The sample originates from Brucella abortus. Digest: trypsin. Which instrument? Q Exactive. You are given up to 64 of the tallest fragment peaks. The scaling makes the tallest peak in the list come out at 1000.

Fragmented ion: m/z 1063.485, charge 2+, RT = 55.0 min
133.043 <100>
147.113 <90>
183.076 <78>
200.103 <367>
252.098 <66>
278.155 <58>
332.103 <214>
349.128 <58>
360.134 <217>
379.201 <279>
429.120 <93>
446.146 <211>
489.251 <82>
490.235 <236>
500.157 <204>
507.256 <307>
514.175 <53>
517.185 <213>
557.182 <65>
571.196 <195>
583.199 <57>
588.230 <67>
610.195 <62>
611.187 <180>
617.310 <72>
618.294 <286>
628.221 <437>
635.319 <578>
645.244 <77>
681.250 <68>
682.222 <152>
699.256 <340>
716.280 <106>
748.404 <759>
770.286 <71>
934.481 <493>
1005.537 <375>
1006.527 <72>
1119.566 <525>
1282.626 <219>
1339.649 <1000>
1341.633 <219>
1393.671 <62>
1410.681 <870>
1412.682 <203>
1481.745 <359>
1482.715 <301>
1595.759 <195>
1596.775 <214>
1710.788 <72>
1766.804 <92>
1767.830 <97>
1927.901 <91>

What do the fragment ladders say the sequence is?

The 2+ precursor ion, m/z 1063.485, has neutral mass 2124.955 Da.

y series, C-terminal residue first, counted from water plus a proton (19.018):
y1 147.113: +128.095 = K
y2 278.155: +131.042 = M
y3 379.201: +101.046 = T
y4 507.256: +128.055 = Q
y5 635.319: +128.063 = Q
y6 748.404: +113.085 = L/I
y7 934.481: +186.077 = W
y9 1119.566: +185.085 = a mass that would fit A + N, or G + Q
y10 1282.626: +163.060 = Y
y11 1339.649: +57.023 = G
y12 1410.681: +71.032 = A
y14 1595.759: +185.078 = a mass that would fit A + N, or G + Q
Last y ion to MH+: 530.20 = an unassigned stretch

The b-ion series, read from the N-terminus, with a start of 1.007 (one proton):
b2 200.103: +199.096 = a mass that would fit A + Q
b3 360.134: +160.031 = C(+57.02)
b 645.244: +285.110 = an unassigned stretch
b 716.280: +71.036 = A

Between the cleavages of b 360.134 and y 1595.759, by the precursor mass: 171.08 = a mass that would fit G + N
Between the cleavages of b 645.244 and y 1595.759, by the precursor mass: 114.03 = N

The steps fix [199.096]C(cam)[171.08]NAAGY[185.085]WLQQTMK, where a mass stands for residues that they leave open. Each L may be isoleucine.

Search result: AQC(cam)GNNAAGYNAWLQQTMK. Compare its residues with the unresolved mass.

199.096: AQ, 199.096 by calculation
171.08: GN, 171.064 by calculation
185.085: NA, 185.080 by calculation
Its calculated mass is 2124.947 Da, and the precursor gives 2124.955.

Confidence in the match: very high, 99%
Marked peaks: y11 at 1339.649, y12 at 1410.681, y6 at 748.404, y5 at 635.319, y9 at 1119.566, y7 at 934.481, b6-NH3 at 628.221, b2 at 200.103, b7-NH3 at 699.256, y4 at 507.256, y5-NH3 at 618.294, y3 at 379.201, y4-NH3 at 490.235, y10 at 1282.626, b3 at 360.134, y14 13C at 1596.775, int. C(cam)GN at 332.103, int. C(cam)GNN at 446.146, y14 at 1595.759, b7 at 716.280, Imm-C(cam) at 133.043, y1 at 147.113, y4-H2O at 489.251, b2-NH3 at 183.076, b6 at 645.244, y5-H2O at 617.310, b8-NH3 at 770.286, y12-NH3 at 1393.671, y2 at 278.155, b5-NH3 at 514.175